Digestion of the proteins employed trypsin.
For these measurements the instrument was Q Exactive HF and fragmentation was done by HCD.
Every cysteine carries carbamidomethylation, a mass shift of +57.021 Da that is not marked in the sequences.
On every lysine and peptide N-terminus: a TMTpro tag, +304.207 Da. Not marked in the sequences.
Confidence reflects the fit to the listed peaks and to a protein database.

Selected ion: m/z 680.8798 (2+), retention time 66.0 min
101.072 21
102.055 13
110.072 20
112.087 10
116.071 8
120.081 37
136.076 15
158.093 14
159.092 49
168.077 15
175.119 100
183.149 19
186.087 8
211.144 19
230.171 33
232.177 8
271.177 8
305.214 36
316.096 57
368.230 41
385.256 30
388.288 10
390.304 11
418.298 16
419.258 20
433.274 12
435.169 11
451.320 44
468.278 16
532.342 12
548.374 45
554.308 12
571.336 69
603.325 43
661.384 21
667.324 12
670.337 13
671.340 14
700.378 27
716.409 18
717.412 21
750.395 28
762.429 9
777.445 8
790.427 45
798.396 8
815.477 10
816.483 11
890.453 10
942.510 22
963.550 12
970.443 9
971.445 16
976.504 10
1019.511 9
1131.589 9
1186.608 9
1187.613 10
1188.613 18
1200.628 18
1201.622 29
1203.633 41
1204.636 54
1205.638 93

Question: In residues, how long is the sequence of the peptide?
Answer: Its length is 8 residues.

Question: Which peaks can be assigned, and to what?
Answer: 175.119 y1+, 385.256 y3+, 571.336 y4+, 700.378 y5+, 942.510 y7+, 419.258 b1+, 532.342 b2+, 661.384 b3+, 790.427 b4+, 976.504 b5+, 158.093 y1-NH3+, 271.177 y2-NH3+, 368.230 y3-NH3+, 554.308 y4-NH3+, 762.429 a4+, 102.055 immonium E, 112.087 immonium R-NH3, 159.092 immonium W, 305.214 tag ion

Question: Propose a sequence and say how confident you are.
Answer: NIEEWPLR, 99%

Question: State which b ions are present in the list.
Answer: b1, b2, b3, b4 and b5.

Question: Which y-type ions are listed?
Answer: y1, y3, y4, y5 and y7.